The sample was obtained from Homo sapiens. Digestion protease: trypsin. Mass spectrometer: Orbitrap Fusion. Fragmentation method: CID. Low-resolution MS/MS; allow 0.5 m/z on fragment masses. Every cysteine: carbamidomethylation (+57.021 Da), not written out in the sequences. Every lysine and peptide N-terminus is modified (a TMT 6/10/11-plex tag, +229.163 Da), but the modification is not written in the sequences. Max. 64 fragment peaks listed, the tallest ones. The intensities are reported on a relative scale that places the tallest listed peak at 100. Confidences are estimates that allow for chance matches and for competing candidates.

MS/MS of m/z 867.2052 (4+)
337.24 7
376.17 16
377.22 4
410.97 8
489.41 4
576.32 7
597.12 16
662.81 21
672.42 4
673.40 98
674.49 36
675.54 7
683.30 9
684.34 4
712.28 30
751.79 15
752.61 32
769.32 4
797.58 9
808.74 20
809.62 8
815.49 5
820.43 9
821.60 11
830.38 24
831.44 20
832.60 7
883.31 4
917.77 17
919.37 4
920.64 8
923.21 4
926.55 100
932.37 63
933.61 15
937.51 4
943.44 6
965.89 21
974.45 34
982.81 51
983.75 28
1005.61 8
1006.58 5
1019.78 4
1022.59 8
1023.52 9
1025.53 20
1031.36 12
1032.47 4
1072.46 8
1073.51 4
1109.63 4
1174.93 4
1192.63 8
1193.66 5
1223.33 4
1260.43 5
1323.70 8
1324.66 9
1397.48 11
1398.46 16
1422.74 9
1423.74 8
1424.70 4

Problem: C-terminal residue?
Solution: K = lysine.

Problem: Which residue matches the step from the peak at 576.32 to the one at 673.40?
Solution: It works out to 97.08, which fits proline (P) (residue mass 97.05).

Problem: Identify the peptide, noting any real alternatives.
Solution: TVGTQDTPYMVNGQEIPADTLGQFPSIK (0.99)

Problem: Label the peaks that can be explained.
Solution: 337.24 -> y4++ | 376.17 -> y1+ | 377.22 -> y1+ isotope | 410.97 -> y5++ | 489.41 -> y2+ | 576.32 -> y3+ | 673.40 -> y4+ | 674.49 -> y4+ isotope | 751.79 -> y12++ | 797.58 -> b13++ | 808.74 -> y13++ | 820.43 -> y5+ | 932.37 -> b7+ | 965.89 -> y16++ | 982.81 -> b16++ | 1005.61 -> y7+ | 1006.58 -> y7+ isotope | 1022.59 -> y17++ | 1031.36 -> b17++ | 1192.63 -> b9+ | 1193.66 -> b9+ isotope | 1397.48 -> b24++ | 1422.74 -> b11+ | 1423.74 -> b11+ isotope

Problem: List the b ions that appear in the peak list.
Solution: b7, b9, b11, b13, b16, b17 and b24.

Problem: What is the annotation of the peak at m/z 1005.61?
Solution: m/z 1005.61 is y7+: the last 7 residues (GQFPSIK), charge 1+.